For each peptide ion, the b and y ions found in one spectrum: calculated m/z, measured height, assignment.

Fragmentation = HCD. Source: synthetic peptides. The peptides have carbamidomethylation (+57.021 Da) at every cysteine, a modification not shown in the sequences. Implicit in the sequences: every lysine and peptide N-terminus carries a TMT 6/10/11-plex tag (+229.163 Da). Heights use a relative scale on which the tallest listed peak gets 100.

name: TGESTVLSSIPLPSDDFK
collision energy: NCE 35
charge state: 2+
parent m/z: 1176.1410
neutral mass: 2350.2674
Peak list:
331.218; 7 = b1 | 376.276; 20 = y1 | 388.239; 3 = b2 | 517.282; 16 = b3
523.344; 50 = y2 | 604.314; 10 = b4 | 638.371; 24 = y3 | 705.362; 27 = b5
753.398; 5 = y4 | 804.430; 39 = b6 | 840.430; 3 = y5 | 917.514; 35 = b7
937.483; 72 = y6 | 1004.546; 22 = b8 | 1050.567; 7 = y7 | 1091.578; 33 = b9
1147.620; 100 = y8 | 1204.662; 28 = b10 | 1260.704; 9 = y9 | 1301.715; 3 = b11
1347.736; 8 = y10 | 1414.799; 11 = b12 | 1434.768; 13 = y11 | 1547.852; 8 = y12
1646.920; 3 = y13 | 1713.911; 2 = b15 | 1747.968; 2 = y14 | 1828.938; 3 = b16
1835.000; 2 = y15
//

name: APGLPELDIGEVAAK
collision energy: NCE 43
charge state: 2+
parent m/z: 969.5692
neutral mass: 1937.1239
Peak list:
301.207; 100 = b1 | 376.276; 42 = y1 | 398.260; 7 = b2 | 447.313; 37 = y2
455.282; 53 = b3 | 518.350; 38 = y3 | 568.366; 36 = b4 | 617.418; 20 = y4
746.461; 6 = y5 | 794.461; 8 = b6 | 803.482; 26 = y6 | 907.545; 2 = b7
916.567; 15 = y7 | 1022.572; 11 = b8 | 1031.593; 6 = y8 | 1135.656; 1 = b9
1144.677; 3 = y9 | 1192.677; 1 = b10 | 1273.720; 1 = y10 | 1321.720; 2 = b11
1370.773; 7 = y11 | 1420.788; 1 = b12 | 1637.931; 2 = y14
//

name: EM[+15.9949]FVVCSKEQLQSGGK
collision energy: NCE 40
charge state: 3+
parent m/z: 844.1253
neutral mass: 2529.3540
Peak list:
359.213; 92 = b1 | 376.276; 67 = y1 | 433.297; 32 = y2 | 490.319; 55 = y3
506.248; 11 = b2 | 577.351; 100 = y4 | 653.317; 15 = b3 | 705.409; 57 = y5
716.930; 17 = y9^2+ | 728.391; 3 = b8^2+ | 752.385; 18 = b4 | 760.446; 28 = y10^2+
818.493; 42 = y6 | 840.461; 30 = y11^2+ | 851.453; 8 = b5 | 856.941; 8 = b10^2+
889.995; 27 = y12^2+ | 913.483; 4 = b11^2+ | 939.530; 11 = y13^2+ | 946.552; 40 = y7
1013.064; 14 = y14^2+ | 1075.594; 27 = y8 | 1519.884; 5 = y10 | 1679.915; 5 = y11
//